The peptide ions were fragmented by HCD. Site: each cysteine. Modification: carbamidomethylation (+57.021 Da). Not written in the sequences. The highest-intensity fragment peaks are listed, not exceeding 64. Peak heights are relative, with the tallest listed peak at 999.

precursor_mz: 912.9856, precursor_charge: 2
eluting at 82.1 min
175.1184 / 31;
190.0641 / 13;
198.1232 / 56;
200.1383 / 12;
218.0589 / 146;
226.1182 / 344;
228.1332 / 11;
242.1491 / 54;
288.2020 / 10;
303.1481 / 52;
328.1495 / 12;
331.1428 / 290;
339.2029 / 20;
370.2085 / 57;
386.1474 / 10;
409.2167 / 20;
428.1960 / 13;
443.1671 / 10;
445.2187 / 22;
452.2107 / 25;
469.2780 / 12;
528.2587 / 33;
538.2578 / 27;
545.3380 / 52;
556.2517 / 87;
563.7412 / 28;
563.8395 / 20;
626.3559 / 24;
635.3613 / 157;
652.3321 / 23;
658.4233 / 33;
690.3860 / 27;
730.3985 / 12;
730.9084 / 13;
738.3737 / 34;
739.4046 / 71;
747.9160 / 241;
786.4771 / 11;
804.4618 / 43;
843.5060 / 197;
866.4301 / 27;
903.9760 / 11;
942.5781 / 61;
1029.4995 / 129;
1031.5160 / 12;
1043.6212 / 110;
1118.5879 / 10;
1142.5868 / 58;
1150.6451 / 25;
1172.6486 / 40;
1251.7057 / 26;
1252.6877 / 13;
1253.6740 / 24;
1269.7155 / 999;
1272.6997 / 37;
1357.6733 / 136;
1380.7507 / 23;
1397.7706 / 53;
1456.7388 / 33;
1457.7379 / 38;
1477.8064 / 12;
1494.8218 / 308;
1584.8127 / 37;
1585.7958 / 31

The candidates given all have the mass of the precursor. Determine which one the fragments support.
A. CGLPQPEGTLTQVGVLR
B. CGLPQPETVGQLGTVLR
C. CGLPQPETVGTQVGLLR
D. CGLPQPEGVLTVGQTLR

B fits best. b and y ions with a match: 14 for A, 19 for B, 17 for C and 14 for D.

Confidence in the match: 99%
Peak annotations: 175.1184 (y1), 190.0641 (a2), 198.1232 (int(PQ-CO)), 218.0589 (b2), 226.1182 (int(PQ)), 288.2020 (y2), 303.1481 (a3), 328.1495 (int(PET)), 331.1428 (b3), 339.2029 (int(LPQ)), 428.1960 (b4), 452.2107 (int(PQPE)), 528.2587 (a5), 545.3380 (y5), 556.2517 (b5), 626.3559 (y12-H2O^2+), 635.3613 (y12^2+), 652.3321 (int(PQPETV)), 658.4233 (y6), 690.3860 (y13-H2O^2+), 739.4046 (y14-NH3^2+), 747.9160 (y14^2+), 786.4771 (y7), 804.4618 (y15^2+), 843.5060 (y8), 903.9760 (parent-H2O^2+), 942.5781 (y9), 1043.6212 (y10), 1172.6486 (y11), 1251.7057 (y12-H2O), 1252.6877 (y12-NH3), 1269.7155 (y12), 1380.7507 (y13-NH3), 1397.7706 (y13), 1477.8064 (y14-NH3), 1494.8218 (y14)
Probably mixed in: LQQVSQIYQSIEFSR, charge 2, m/z 913.47; its peaks: 242.1491 (b2), 370.2085 (b3), 409.2167 (y3), 469.2780 (b4), 538.2578 (y4), 738.3737 (y6), 866.4301 (y7), 1029.4995 (y8), 1142.5868 (y9), 1357.6733 (y11), 1456.7388 (y12)